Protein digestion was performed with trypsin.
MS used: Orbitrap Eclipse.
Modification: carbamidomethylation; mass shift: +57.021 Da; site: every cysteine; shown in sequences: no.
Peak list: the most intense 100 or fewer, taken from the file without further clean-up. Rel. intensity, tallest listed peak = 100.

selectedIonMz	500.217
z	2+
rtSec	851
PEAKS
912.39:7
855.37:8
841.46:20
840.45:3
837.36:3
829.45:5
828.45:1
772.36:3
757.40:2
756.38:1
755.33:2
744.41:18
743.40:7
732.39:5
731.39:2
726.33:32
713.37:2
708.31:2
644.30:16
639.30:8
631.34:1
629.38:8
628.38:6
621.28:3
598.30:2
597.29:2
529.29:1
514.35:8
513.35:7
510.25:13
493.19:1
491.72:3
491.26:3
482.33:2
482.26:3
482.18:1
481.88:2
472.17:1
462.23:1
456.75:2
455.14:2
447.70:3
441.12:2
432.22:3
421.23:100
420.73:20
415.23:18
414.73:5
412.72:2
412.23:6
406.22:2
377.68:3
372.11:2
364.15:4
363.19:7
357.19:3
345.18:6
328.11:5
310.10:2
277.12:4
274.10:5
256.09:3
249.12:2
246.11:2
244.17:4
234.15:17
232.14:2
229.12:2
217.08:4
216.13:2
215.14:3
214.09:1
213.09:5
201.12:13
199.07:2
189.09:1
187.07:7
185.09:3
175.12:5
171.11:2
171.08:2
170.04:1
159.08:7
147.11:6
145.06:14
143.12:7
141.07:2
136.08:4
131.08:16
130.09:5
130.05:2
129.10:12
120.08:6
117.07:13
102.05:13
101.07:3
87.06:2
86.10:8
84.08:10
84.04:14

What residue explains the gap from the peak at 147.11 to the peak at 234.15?
Observed difference: 87.04. Matching residue: serine (S). Residue mass: 87.03.

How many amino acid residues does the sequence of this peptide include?
9 residues.

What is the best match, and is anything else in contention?
SGESEFESK (99%)

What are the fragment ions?
84.04 -> E-18 immonium, 84.08 -> K-17 immonium, 102.05 -> E immonium, 117.07 -> a2, 120.08 -> F immonium, 129.10 -> y1-18, 130.09 -> y1-17, 145.06 -> b2, 147.11 -> y1, 216.13 -> y2-18, 234.15 -> y2, 246.11 -> a3, 256.09 -> b3-18, 274.10 -> b3, 345.18 -> y3-18, 363.19 -> y3, 364.15 -> internal SEF, 447.70 -> y8-18^2, 472.17 -> b5-18, 493.19 -> internal ESEF, 510.25 -> y4, 621.28 -> y5-18, 639.30 -> y5, 708.31 -> y6-18, 726.33 -> y6, 837.36 -> y7-18, 855.37 -> y7, 912.39 -> y8

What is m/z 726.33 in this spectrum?
That peak, m/z 726.33, is y6: the last 6 residues (SEFESK), charge 1+.

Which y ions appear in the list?
y1, y2, y3, y4, y5, y6, y7 and y8.

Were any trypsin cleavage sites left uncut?
No site was missed.

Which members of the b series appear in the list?
b2 and b3.